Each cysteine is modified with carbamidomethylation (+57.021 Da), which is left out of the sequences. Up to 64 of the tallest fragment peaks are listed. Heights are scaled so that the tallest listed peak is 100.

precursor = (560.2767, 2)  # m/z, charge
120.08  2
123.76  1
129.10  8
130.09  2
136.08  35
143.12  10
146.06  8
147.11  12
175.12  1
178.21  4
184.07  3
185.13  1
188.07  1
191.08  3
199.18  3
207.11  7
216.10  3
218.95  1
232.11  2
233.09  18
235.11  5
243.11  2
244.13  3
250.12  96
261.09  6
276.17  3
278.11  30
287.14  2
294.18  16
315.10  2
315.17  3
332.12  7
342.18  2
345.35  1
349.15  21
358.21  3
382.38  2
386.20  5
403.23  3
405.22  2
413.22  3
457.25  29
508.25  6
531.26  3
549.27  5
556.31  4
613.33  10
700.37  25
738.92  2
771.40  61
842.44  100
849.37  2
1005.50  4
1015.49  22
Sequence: NYAASGVYFK, probability 99%
Chemical formula: C53H74N12O15 | Calculated monoisotopic mass: 1118.5397 Da | Explained intensity: 81% | Bond coverage: 9 of 9 | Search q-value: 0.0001 | Precursor neutral mass: 1118.539 Da
Assigned peaks: immonium F at 120.08, y1-18 at 129.10, y1-17 at 130.09, immonium Y at 136.08, y1 at 147.11, int(YA-28) at 207.11, int(ASG) at 216.10, int(YA) at 235.11, int(SGV) at 244.13, a2 at 250.12, b2-17 at 261.09, b2 at 278.11, int(AASG) at 287.14, y2 at 294.18, int(ASGV) at 315.17, b3-17 at 332.12, b3 at 349.15, y7^2+ at 386.20, y8-17^2+ at 413.22, y3 at 457.25, y4 at 556.31, y5 at 613.33, y6 at 700.37, y7 at 771.40, y8 at 842.44, y9 at 1005.50

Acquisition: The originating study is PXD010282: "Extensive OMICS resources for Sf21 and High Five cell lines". Organisms in this study: Spodoptera frugiperda and Trichoplusia ni. Experimental condition: strain: High Five; material: cells; extract: tryptic peptides, high pH reversed-phase prefractionated; method: MaxQuant Andromeda peak list, HCD FTMS. Protein digestion was performed with trypsin. These are deconvoluted peaks, so an ion of higher charge, the precursor included, can appear at its 1+ m/z.